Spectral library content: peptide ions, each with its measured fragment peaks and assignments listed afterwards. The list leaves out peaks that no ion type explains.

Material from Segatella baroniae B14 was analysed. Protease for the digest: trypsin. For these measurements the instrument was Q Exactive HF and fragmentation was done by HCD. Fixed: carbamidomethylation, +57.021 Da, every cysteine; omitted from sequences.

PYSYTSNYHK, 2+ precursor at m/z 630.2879
(110.072,17) = immonium H
(129.102,8) = y(1)-H2O
(130.087,4) = y(1)-NH3
(136.076,22) = immonium Y
(147.113,8) = y(1)
(223.108,4) = internal YS-CO
(233.128,100) = a(2)
(251.102,6) = internal YS
(261.123,32) = b(2)
(266.161,10) = y(2)-H2O
(284.172,20) = y(2)
(301.130,3) = internal YH
(330.144,7) = b(3)-H2O
(348.155,17) = b(3)
(447.236,7) = y(3)
(466.194,2) = internal YTSN
(483.225,3) = a(4)
(491.226,2) = y(8)-H2O^2+
(493.207,2) = b(4)-H2O
(500.231,2) = y(8)^2+
(502.205,2) = internal SNYH
(511.218,2) = b(4)
(561.277,6) = y(4)
(572.752,2) = y(9)-H2O^2+
(581.762,2) = y(9)^2+
(582.262,2) = y(9)^2+ 13C
(594.256,2) = b(5)-H2O
(621.280,8) = precursor-H2O^2+
(648.310,13) = y(5)
(731.348,4) = y(6)-H2O
(749.359,24) = y(6)
(795.333,2) = b(7)-H2O
(894.409,3) = y(7)-H2O
(912.421,19) = y(7)
(976.405,2) = b(8)
(981.442,10) = y(8)-H2O
(999.453,73) = y(8)
(1113.468,2) = b(9)
(1144.503,6) = y(9)-H2O
(1162.516,27) = y(9)
Posterior probability: 0.99

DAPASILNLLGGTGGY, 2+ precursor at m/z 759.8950
(136.076,100) = immonium Y
(159.076,20) = a(2)
(182.081,66) = y(1)
(198.087,12) = internal GGT-H2O
(216.098,10) = internal GGT
(228.135,24) = internal LGG
(239.100,44) = y(2)
(256.129,27) = a(3)
(284.125,18) = b(3)
(296.124,26) = y(3)
(341.219,34) = internal ILN
(355.161,20) = b(4)
(369.214,13) = internal PASI
(397.173,14) = y(4)
(424.185,18) = b(5)-H2O
(442.190,15) = b(5)
(493.204,21) = y(6)-H2O
(511.213,32) = y(6)
(537.266,35) = b(6)-H2O
(624.302,24) = y(7)
(737.381,18) = y(8)
(765.381,12) = b(8)-NH3
(895.488,18) = b(9)
Posterior probability: 0.99

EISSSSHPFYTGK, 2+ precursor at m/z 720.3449
(102.055,4) = a(1)
(110.072,12) = immonium H
(129.103,17) = y(1)-H2O
(130.087,9) = y(1)-NH3
(136.076,6) = immonium Y
(147.077,3) = internal SS-CO
(147.113,12) = y(1)
(157.061,4) = internal SS-H2O
(175.072,3) = internal SS
(186.124,6) = y(2)-H2O
(204.135,23) = y(2)
(215.139,100) = a(2)
(225.123,10) = b(2)-H2O
(243.134,17) = b(2)
(245.129,5) = internal PF
(305.182,25) = y(3)
(312.157,14) = b(3)-H2O
(330.168,3) = b(3)
(408.192,4) = internal PFY
(425.216,3) = y(7)^2+
(468.251,14) = y(4)
(509.240,4) = internal PFYT
(512.249,5) = y(9)^2+
(555.765,9) = y(10)^2+
(590.277,5) = y(11)-H2O^2+
(599.282,33) = y(11)^2+
(615.320,7) = y(5)
(655.823,7) = y(12)^2+
(694.359,7) = y(6)-H2O
(700.329,8) = a(7)
(710.313,14) = b(7)-H2O
(711.338,30) = precursor-H2O^2+
(712.368,86) = y(6)
(728.321,9) = b(7)
(831.416,6) = y(7)-H2O
(849.427,11) = y(7)
(918.451,3) = y(8)-H2O
(936.457,13) = y(8)
(954.432,5) = b(9)-H2O
(972.444,3) = b(9)
(1023.492,14) = y(9)
(1107.510,3) = a(10)
(1110.523,15) = y(10)
(1117.497,5) = b(10)-H2O
(1135.509,4) = b(10)
(1179.545,7) = y(11)-H2O
(1197.556,52) = y(11)
(1218.546,3) = b(11)-H2O
Posterior probability: 0.99

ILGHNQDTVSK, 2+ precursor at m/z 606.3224
(84.045,30) = immonium Q-NH3
(84.081,40) = immonium K-NH3
(86.097,92) = immonium L/I
(101.072,18) = immonium Q
(110.072,56) = immonium H
(129.102,65) = y(1)-H2O
(130.086,30) = y(1)-NH3
(147.113,44) = y(1)
(167.093,21) = internal GH-CO
(171.113,8) = internal LG
(195.088,28) = internal GH
(199.181,75) = a(2)
(216.135,21) = y(2)-H2O
(227.175,16) = b(2)
(234.145,98) = y(2)
(243.110,8) = internal NQ
(333.214,11) = y(3)
(393.260,16) = a(4)
(421.257,13) = b(4)
(434.260,21) = y(4)
(464.728,63) = y(8)^2+
(484.729,11) = y(9)-NH3^2+
(493.239,100) = y(9)^2+
(541.273,14) = y(10)-NH3^2+
(549.290,10) = y(5)
(549.781,84) = y(10)^2+
(597.311,16) = precursor-H2O^2+
(677.344,19) = y(6)
(778.387,18) = b(7)
(791.389,64) = y(7)
(861.418,20) = b(8)-H2O
(879.431,17) = b(8)
(928.452,12) = y(8)
(960.496,9) = b(9)-H2O
(978.498,10) = b(9)
(985.472,86) = y(9)
(1098.548,11) = y(10)
Posterior probability: 0.99

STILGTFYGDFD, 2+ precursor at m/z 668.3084
(120.081,100) = immonium F
(134.045,7) = y(1)
(136.076,21) = immonium Y
(161.093,2) = a(2)
(171.078,4) = b(2)-H2O
(189.087,7) = b(2)
(199.181,4) = internal IL-CO
(227.176,3) = internal IL
(249.123,2) = internal TF
(254.152,2) = internal LGT-H2O
(263.104,8) = y(2)-H2O
(272.161,3) = internal LGT
(281.113,24) = y(2)
(283.144,10) = internal FY-CO
(284.161,29) = b(3)-H2O
(288.134,9) = internal GTF-H2O
(302.172,13) = b(3)
(306.146,3) = internal GTF
(311.138,8) = internal FY
(320.125,5) = internal GDF
(336.119,15) = internal YGD
(415.259,4) = b(4)
(435.150,5) = y(4)-H2O
(483.187,11) = internal FYGD
(555.315,5) = b(6)-H2O
(598.215,4) = y(5)-H2O
(616.228,7) = y(5)
(702.386,5) = b(7)-H2O
(763.292,3) = y(6)
Posterior probability: 0.99